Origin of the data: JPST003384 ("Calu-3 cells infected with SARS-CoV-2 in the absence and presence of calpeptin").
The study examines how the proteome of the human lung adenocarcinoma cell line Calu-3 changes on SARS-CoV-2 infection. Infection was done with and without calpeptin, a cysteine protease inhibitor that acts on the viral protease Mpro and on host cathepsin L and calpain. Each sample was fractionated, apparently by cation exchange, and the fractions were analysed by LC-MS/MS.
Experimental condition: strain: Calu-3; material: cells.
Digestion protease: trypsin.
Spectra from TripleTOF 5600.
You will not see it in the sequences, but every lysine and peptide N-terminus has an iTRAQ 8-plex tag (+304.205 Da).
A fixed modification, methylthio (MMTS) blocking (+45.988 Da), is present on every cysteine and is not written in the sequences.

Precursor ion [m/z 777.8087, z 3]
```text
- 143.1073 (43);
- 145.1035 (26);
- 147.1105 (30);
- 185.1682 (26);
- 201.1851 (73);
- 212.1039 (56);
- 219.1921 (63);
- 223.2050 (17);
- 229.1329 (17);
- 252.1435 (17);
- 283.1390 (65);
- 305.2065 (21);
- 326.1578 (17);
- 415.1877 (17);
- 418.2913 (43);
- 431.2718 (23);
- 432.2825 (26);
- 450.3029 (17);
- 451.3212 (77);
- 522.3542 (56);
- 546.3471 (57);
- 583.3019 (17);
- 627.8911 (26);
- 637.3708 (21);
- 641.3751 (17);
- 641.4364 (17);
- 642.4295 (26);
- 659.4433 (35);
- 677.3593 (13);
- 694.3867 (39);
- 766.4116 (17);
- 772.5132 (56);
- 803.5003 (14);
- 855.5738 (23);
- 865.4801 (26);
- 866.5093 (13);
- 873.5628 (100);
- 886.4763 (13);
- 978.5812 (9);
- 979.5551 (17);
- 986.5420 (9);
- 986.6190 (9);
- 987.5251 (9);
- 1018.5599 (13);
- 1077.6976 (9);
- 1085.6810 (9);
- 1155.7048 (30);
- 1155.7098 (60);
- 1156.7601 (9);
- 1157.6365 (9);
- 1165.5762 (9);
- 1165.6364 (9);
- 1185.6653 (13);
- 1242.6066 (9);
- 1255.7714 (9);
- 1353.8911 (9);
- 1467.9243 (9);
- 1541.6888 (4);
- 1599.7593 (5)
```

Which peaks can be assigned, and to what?
| m/z | ion |
|---|---|
| 873.5628 | b5 |
| 451.3212 | y1 |
| 283.1390 | int(PNA) |
| 546.3471 | b2 |
| 522.3542 | y2 |
| 772.5132 | b4 |
| 659.4433 | b3 |
| 1155.7048 | b8 |
| 865.4801 | y5 |
| 855.5738 | b5-H2O |
| 637.3708 | y3 |
| 641.4364 | b3-H2O |
| 766.4116 | y4 |
| 978.5812 | y6 |

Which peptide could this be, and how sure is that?
QLLLTPNAVVIVEDAK
Posterior probability: 98%

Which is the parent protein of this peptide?
Unconventional myosin-Ic (MYO1C, O00159), residues 939 to 954.

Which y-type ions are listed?
y1, y2, y3, y4, y5 and y6.